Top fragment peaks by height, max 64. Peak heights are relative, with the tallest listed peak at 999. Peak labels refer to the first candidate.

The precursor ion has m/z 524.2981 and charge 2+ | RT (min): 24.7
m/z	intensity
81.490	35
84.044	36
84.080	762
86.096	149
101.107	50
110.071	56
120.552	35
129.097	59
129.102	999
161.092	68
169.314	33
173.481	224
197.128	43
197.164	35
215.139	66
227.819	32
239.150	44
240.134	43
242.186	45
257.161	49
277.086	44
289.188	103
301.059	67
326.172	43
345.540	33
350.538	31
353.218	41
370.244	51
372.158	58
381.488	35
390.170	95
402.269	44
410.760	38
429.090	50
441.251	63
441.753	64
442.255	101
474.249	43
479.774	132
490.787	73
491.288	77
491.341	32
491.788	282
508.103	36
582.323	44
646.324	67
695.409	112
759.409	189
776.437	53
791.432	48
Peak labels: 161.09: y2, 289.19: y3, 402.27: y4, 791.43: y7, 257.16: b2, 370.24: b3, 646.32: b5, 759.41: b6, 479.77: b8++, 239.15: b2-H2O, 240.13: b2-NH3, 353.22: b3-NH3, 582.32: b5-CH4SO, 695.41: b6-CH4SO, 101.11: a1, 372.16: int(LM[Oxidation]E-H2O), 390.17: int(LM[Oxidation]E), 84.04: E-H2O immonium, 84.08: K-NH3 immonium, 86.10: L/I immonium
Candidate: KQLM[Oxidation]EIKAA (firm, 99%)
Elemental formula: C45H82N12O14S | Theoretical neutral mass: 1046.5794 Da | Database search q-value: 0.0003 | Protein: E3 ubiquitin-protein ligase HUWE1 (HUWE1, Q7Z6Z7) | Neutral mass: 1046.582 Da | Stretches of unproven order: K1-Q2, M4-E5

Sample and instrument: The sample material stems from Homo sapiens. Sample conditions: run type: fraction series; strain: SK-N-MC expressing HLA-A*02:01; material: cells; health: Ewing sarcoma; treatment: interferon gamma; dose: 100 IU/mL; time: 24 h; extract: HLA class I peptides (bb7.2 immunoprecipitation); fraction: 4. No protease digestion was performed before the peptides were measured. Peptides were fragmented with HCD and the spectra were recorded on Orbitrap Fusion.